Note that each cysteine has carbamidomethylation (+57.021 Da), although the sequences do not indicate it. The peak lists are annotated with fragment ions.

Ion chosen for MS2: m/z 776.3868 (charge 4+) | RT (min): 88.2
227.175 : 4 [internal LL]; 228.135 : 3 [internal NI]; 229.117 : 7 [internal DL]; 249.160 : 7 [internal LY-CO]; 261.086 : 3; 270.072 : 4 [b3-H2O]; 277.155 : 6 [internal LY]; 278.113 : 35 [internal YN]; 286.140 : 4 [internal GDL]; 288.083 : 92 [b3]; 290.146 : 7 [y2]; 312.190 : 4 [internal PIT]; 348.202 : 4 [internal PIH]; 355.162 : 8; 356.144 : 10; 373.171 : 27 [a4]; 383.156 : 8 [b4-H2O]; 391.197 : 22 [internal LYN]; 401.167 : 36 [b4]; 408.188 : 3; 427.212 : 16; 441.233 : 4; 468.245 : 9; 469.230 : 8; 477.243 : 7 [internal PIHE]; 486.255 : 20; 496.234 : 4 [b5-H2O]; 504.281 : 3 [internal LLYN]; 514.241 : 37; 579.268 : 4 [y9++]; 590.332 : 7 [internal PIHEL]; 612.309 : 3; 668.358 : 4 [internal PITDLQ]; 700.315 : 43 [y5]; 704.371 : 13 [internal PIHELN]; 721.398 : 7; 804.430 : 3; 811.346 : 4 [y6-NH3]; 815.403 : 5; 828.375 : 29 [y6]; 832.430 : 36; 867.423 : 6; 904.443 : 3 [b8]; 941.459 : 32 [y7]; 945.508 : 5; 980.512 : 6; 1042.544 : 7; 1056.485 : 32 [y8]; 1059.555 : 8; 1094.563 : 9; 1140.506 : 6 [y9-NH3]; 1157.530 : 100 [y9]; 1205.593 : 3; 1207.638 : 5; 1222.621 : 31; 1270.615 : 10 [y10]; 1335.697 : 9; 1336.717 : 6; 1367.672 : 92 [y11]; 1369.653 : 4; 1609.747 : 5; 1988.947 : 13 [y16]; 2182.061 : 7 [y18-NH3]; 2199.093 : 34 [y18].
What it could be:
- N(deam)GDLLYNIPIHELNQPITDLQWSHDR (95%)
PTMs: deamidation on N1; Elemental formula: C138H208N38O44; Error: -0.8 ppm; Cleavages seen: 12 of 25; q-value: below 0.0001; Source protein: Eukaryotic translation initiation factor 3 subunit I (TIF34, A0A8S9A240); Measured neutral mass: 3101.518 Da; Order not shown by the fragments: N1-D3, L5-I8, P9-I10, H11-Q15, W22-H24, D25-R26

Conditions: Material from Sordaria macrospora was analysed. Cleavage enzyme: trypsin.